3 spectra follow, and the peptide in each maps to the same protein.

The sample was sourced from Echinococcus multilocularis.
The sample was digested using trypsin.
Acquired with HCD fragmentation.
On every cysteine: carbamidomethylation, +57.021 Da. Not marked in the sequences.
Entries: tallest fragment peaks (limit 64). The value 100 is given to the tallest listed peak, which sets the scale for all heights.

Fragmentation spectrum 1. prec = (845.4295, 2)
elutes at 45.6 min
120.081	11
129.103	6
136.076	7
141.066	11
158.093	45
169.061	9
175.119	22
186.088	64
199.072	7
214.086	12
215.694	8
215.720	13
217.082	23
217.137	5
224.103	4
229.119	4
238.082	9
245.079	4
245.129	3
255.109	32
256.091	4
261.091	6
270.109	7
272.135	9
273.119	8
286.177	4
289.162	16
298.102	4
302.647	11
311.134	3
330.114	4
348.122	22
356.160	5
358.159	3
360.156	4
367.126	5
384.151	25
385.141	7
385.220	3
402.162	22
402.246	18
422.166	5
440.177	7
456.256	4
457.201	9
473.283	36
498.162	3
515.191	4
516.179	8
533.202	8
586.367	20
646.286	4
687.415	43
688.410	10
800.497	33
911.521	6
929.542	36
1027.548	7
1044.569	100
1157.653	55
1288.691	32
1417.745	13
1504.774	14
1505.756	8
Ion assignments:
- 158.093: a2
- 169.061: b2-NH3
- 175.119: y1
- 186.088: b2
- 199.072: internal SE-H2O
- 217.082: internal SE
- 229.119: internal ID
- 245.079: internal DE
- 255.109: b3-H2O
- 256.091: b3-NH3
- 261.091: internal EM
- 272.135: y2-NH3
- 273.119: b3
- 286.177: internal TLA
- 289.162: y2
- 330.114: internal SEM-H2O
- 348.122: internal SEM
- 358.159: internal IDE
- 360.156: internal MID
- 384.151: b4-H2O
- 385.220: y3-NH3
- 402.162: b4
- 402.246: y3
- 456.256: y4-NH3
- 473.283: y4
- 515.191: b5-H2O
- 516.179: b5-NH3
- 533.202: b5
- 586.367: y5
- 646.286: b6
- 687.415: y6
- 800.497: y7
- 929.542: y8
- 1027.548: y9-NH3
- 1044.569: y9
- 1157.653: y10
- 1288.691: y11
- 1417.745: y12
- 1504.774: y13
Proposed sequence: NASEMIDELTLALNR - 99%

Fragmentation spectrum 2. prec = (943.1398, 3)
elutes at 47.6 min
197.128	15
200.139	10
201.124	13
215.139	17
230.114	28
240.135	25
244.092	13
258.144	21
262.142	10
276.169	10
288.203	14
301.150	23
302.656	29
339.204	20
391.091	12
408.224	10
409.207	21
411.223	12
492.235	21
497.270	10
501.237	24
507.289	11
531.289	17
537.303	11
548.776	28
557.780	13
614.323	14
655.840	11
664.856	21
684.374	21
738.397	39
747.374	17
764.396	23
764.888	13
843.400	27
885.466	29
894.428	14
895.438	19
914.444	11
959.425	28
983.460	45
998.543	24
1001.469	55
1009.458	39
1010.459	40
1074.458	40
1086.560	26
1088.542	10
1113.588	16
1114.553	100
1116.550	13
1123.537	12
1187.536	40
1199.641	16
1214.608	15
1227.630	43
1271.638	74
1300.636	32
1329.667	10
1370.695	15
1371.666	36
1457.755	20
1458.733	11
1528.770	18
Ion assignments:
- 197.128: internal IT-H2O
- 201.124: internal SL
- 215.139: internal IT
- 230.114: internal TQ
- 262.142: y2
- 276.169: internal FK
- 301.150: internal TQA
- 391.091: internal DCD
- 409.207: y3
- 492.235: b9-H2O++
- 501.237: b9++
- 537.303: y4
- 548.776: b10-H2O++
- 557.780: b10++
- 614.323: b11++
- 655.840: b12-H2O++
- 664.856: b12++
- 684.374: y5
- 764.396: b14++
- 843.400: b7
- 914.444: b8
- 959.425: y7
- 983.460: b9-H2O
- 1001.469: b9
- 1074.458: y8
- 1086.560: a10
- 1114.553: b10
- 1187.536: y9
- 1199.641: a11
- 1227.630: b11
- 1300.636: y10
- 1371.666: y11
Proposed sequence: RPPTFEDASLITQALLDCDFKFDK - 99%

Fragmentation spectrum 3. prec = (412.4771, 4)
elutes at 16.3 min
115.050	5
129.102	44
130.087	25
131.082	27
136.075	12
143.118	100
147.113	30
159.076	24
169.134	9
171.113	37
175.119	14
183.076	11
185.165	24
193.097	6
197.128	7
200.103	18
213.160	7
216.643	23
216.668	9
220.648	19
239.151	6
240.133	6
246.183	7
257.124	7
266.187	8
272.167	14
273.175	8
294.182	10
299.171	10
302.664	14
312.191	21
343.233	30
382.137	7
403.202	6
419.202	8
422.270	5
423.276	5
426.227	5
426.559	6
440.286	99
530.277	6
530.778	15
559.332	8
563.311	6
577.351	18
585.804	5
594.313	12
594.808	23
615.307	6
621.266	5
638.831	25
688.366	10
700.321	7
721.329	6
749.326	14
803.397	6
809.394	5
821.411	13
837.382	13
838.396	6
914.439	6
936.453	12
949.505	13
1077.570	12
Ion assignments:
- 129.102: y1-H2O
- 130.087: y1-NH3
- 131.082: a2
- 143.118: internal GI-CO
- 147.113: y1
- 159.076: b2
- 169.134: internal PV-CO
- 171.113: internal GI
- 185.165: internal IV-CO
- 197.128: internal PV
- 200.103: internal AQ
- 213.160: internal IV
- 220.648: y4++
- 246.183: y2
- 257.124: internal QQ
- 294.182: internal PPV
- 299.171: internal VAQ
- 343.233: y3
- 382.137: internal EDH
- 403.202: b11+++
- 426.227: y11+++
- 426.559: y11+++ 13C
- 440.286: y4
- 530.277: y9-H2O++
- 530.778: y9-NH3++
- 577.351: y5
- 594.313: y10-H2O++
- 594.808: y10-NH3++
- 638.831: y11++
- 688.366: y12++
- 803.397: y7-H2O
- 821.411: y7
- 949.505: y8
- 1077.570: y9
Proposed sequence: TGIVAQQKEDHPPVK - 99%

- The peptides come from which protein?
  ATP synthase subunit gamma, mitochondrial (EmuJ_000115600, A0A087VYT8).

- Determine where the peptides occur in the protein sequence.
  TGIVAQQKEDHPPVK (74-88), RPPTFEDASLITQALLDCDFKFDK (157-180), NASEMIDELTLALNR (261-275).

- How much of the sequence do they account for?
  18% of the protein: 54 of 295 residues.